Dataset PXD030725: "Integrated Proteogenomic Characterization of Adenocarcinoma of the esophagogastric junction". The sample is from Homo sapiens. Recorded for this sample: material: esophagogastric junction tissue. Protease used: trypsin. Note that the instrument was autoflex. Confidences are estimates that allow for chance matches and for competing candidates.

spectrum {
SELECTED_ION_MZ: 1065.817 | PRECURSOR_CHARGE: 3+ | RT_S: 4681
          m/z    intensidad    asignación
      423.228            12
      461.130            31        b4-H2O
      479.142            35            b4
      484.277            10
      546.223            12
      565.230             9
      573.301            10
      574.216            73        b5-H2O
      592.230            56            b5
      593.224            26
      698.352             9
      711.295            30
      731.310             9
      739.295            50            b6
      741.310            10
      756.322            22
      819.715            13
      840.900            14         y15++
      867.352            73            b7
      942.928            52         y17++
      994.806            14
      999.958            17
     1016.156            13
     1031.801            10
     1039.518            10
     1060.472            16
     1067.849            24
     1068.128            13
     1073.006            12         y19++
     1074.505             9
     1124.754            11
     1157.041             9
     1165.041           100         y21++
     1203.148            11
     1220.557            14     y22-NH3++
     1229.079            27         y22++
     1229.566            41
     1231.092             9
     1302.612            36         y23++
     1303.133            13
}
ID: C[Trioxidation]PETLFQPSFIGM[Oxidation]ESAGIHETTYNSIMK, very low, 35% / none of these, moderate, 65%
Precursor neutral mass: 3194.429 Da